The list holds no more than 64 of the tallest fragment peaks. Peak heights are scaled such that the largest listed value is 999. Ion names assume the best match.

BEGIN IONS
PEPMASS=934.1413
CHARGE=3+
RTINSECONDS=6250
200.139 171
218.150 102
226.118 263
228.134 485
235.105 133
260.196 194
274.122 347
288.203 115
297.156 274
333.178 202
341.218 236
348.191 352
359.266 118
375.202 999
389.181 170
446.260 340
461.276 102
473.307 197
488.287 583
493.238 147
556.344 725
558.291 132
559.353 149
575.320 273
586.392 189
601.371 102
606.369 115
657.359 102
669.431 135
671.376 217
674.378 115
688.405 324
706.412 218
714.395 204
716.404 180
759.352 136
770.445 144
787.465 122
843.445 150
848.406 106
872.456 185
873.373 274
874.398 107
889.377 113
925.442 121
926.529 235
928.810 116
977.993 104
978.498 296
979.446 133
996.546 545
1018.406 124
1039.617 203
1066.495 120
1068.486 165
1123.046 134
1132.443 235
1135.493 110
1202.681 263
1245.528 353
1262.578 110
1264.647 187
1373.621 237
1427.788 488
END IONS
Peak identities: {"y_2 +LK": 260.20, "y_5 +PAQ": 556.34, "y_6 +L": 669.43, "y_8 +EQ": 926.53, "y_9 +L": 1039.62, "y_10 +Y": 1202.68, "y_12 +PQ": 1427.79, "y_12++": 714.40, "b_2 +LC(+57.02)": 274.12, "b_7": 889.38, "b_8 +E": 1018.41, "b_9 +N": 1132.44, "b_10 +L": 1245.53, "b_11 +K": 1373.62, "b_17++": 1066.50, "b_18++ +L": 1123.05, "y_11-NH3++": 657.36, "b_21-NH3++": 1262.58, "int PAQ": 297.16, "int PQY": 389.18}
Call: LC(+57.02)YNSNHENLKPQYLEQLPAQLK
ID confidence: 99%
Modifications: carbamidomethylation on C2; Precursor mass error: +0.2 ppm; Bonds covered: 12 of 22; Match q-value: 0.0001; Source protein: Glutathione S-transferase Mu 5 (Gstm5, P48774); Precursor neutral mass: 2799.402 Da

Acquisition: The biological material was derived from Mus musculus. Experimental condition: genotype: wild type. Cleavage enzyme: trypsin. The instrument was Q Exactive Plus, and the fragmentation method was HCD.